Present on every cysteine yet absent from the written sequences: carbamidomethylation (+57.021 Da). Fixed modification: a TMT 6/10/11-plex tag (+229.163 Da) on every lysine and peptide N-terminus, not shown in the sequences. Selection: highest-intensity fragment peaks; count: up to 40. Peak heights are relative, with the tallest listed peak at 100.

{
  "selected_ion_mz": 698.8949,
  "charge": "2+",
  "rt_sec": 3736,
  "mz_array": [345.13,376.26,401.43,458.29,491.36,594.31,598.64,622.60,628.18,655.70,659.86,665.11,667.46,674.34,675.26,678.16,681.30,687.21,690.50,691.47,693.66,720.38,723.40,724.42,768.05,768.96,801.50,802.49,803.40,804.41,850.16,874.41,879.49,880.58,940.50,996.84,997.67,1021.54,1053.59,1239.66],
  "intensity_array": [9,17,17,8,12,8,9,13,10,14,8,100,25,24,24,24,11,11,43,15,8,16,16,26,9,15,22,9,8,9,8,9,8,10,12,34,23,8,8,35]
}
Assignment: DITDEAFK [0.99]
Precursor mass error: +7.2 ppm
Explained intensity: 14%
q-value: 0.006
Protein: Formimidoyltransferase-cyclodeaminase (FTCD, O95954)
Residues: 504-511
Measured neutral mass: 1395.775 Da
Order taken from the database: T3-D4
Identified fragments:
- b1, 345.13
- y1, 376.26
- b2, 458.29
- y3, 594.31
- b4, 674.34
- y4, 723.40
- b6, 874.41
- b7, 1021.54

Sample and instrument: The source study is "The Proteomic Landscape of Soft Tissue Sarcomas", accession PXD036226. Species of origin: Homo sapiens. Digestion of the proteins employed trypsin. Fragmentation: CID; instrument: Orbitrap Fusion Lumos. The fragment scans are low resolution (about ±0.5 m/z).